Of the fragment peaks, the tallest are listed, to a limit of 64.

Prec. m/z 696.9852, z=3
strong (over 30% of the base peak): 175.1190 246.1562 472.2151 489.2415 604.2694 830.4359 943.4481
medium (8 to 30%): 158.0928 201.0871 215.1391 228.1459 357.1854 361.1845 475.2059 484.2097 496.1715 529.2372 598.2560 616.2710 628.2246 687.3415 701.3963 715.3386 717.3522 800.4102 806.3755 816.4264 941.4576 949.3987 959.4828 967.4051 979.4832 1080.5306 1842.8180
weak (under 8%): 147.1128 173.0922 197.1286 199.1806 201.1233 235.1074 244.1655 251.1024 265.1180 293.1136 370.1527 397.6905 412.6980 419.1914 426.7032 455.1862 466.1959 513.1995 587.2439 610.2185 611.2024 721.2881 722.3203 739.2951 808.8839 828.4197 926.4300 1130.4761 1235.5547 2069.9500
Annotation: none
Peptide call: unidentified
Measured neutral mass: 2087.934 Da

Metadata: The sample under study is from Homo sapiens. Conditions of this sample: material: cells; extract: streptavidin pull-down of biotinylated proteins. The proteins were cleaved with trypsin. Note that the instrument was Q Exactive HF. Fragments with a clear isotope pattern were recalculated as singly charged ions.